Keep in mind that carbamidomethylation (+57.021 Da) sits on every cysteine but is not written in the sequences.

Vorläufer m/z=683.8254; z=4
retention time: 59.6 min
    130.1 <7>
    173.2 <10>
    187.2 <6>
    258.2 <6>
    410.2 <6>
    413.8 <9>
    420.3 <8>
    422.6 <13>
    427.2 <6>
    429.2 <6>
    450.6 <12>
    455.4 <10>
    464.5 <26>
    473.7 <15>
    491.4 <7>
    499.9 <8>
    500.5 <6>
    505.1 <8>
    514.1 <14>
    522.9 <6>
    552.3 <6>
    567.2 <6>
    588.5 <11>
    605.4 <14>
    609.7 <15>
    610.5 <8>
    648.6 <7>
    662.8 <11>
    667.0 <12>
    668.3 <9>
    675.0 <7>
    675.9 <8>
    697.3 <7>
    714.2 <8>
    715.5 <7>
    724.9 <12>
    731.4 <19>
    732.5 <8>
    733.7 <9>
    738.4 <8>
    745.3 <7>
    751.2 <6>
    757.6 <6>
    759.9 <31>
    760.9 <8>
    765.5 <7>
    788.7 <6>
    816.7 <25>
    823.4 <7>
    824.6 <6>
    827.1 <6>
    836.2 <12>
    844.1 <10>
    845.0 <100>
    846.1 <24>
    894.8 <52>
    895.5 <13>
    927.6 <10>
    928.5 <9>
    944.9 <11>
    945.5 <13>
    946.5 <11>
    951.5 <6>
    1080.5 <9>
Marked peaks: 420.3 y4; 491.4 y5; 605.4 y7; 765.5 y8; 951.5 y9; 1080.5 y10; 667.0 y12^2+; 759.9 y14^2+; 816.7 y15^2+; 845.0 y16^2+; 894.8 y17^2+; 944.9 y18^2+; 668.3 y19^3+; 258.2 b5^2+; 731.4 b7; 422.6 b8^2+; 945.5 b9; 522.9 b10^2+; 827.1 b16^2+; 130.1 y1-NH3; 927.6 b9-H2O; 732.5 b7 isotope
Leading candidate: FRGPGTDLTVGLADDHEWCGGATTAK (confident, 99%)
PTMs: only the fixed ones; Molecular formula: C117H178N34O40S; Mass error: +2.4 ppm; Cleavages seen: 14 of 25; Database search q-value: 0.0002

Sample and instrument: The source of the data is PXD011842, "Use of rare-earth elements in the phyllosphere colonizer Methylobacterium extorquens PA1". Taxon: Methylorubrum extorquens PA1. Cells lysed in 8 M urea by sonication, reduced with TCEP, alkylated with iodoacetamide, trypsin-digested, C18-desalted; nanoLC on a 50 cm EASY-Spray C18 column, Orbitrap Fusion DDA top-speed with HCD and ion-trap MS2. Conditions of this sample: strain: PA1; material: bacterial cells; setting: in planta (Arabidopsis thaliana phyllosphere). The peptides result from digestion with trypsin. Instrument: Orbitrap Fusion, HCD. Fragment tolerance: 0.5 m/z.